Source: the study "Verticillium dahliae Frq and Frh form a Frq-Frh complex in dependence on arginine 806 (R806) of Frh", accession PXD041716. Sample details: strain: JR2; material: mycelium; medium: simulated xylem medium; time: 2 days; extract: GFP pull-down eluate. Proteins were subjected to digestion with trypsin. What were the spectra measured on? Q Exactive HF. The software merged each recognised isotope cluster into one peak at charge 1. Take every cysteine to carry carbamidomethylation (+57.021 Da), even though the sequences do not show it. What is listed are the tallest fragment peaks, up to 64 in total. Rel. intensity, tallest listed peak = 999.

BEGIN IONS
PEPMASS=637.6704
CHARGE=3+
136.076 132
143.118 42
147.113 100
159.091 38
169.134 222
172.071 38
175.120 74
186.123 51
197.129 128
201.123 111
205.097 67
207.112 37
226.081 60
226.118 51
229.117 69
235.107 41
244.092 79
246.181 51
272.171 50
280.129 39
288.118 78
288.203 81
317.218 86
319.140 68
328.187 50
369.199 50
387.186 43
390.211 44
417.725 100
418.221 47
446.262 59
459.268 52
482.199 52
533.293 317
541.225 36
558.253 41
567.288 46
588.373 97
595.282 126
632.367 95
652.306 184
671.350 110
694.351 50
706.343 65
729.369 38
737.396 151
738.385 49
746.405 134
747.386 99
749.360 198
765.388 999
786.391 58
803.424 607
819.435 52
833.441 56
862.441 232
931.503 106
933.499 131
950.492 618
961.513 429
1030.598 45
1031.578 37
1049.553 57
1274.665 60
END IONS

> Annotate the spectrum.
147.11 → y1
246.18 → y2
317.22 → y3
446.26 → y4
533.29 → y5
632.37 → y6
746.41 → y7
803.42 → y8
950.49 → y9
1049.55 → y10
482.20 → b5
595.28 → b6
652.31 → b7
765.39 → b8
862.44 → b9
961.51 → b10
729.37 → y7-NH3
786.39 → y8-NH3
747.39 → b8-H2O
567.29 → a6
737.40 → a8
169.13 → int(PV-CO)
172.07 → int(GN)
197.13 → int(PV)
205.10 → int(FG)
288.12 → int(SEA)
319.14 → int(FGN)
387.19 → int(VSEA)

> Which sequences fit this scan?
1. AGSEHLGLPVFGNVSEAVK: 99%

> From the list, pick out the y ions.
y1, y2, y3, y4, y5, y6, y7, y8, y9 and y10.

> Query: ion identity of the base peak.
It is b8 at m/z 765.388: the first 8 residues (AGSEHLGL), charge 1+.

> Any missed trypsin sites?
It has none.